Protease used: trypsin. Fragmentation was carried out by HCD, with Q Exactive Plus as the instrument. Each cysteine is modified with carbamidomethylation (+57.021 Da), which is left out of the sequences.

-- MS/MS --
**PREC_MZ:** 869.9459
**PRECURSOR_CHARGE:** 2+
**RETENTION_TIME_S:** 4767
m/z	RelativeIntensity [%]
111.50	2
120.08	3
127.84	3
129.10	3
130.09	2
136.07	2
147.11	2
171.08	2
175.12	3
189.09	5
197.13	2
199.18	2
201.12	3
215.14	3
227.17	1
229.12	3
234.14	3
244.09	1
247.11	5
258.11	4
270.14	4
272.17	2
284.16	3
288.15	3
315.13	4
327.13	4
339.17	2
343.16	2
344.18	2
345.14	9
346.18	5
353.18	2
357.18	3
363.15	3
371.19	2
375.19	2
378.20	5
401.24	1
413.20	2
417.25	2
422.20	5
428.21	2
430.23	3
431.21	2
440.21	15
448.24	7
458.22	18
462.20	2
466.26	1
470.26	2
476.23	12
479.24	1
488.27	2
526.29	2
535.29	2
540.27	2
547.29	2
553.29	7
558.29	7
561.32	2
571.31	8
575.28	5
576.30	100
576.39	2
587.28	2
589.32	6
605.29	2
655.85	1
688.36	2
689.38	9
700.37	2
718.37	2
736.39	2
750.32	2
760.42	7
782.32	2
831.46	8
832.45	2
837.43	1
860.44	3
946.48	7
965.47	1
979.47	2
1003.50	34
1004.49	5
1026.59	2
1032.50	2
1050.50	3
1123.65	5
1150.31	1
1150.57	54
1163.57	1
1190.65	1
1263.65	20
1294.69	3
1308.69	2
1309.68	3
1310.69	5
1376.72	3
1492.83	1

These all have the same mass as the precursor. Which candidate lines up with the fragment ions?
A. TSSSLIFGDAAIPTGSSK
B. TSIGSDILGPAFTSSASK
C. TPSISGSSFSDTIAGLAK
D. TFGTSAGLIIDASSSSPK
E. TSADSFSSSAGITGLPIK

The answer is TSSSLIFGDAAIPTGSSK, option A.

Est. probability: 0.99
Labelled peaks:
ion	m/z
imm(F)	120.08
y1-H2O+	129.10
y1-NH3+	130.09
y1+	147.11
b2-H2O+	171.08
b2+	189.09
LI-CO internal	199.18
SL internal	201.12
LI internal	227.17
y2+	234.14
GDA internal	244.09
b3-H2O+	258.11
SSL-H2O internal	270.14
SSL internal	288.15
GDAA internal	315.13
PTGS internal	343.16
b4-H2O+	345.14
b4+	363.15
DAAI internal	371.19
SSSL internal	375.19
y4+	378.20
SSLI internal	401.24
b5-H2O+	458.22
b5+	476.23
y5+	479.24
y6-H2O+	558.29
a6+	561.32
b6-H2O+	571.31
y6+	576.30
b6+	589.32
y7+	689.38
b7-H2O+	718.37
b7+	736.39
y8+	760.42
y9+	831.46
y10+	946.48
b10+	979.47
y11+	1003.50
b11-H2O+	1032.50
b11+	1050.50
y12+	1150.57
y13+	1263.65
y14+	1376.72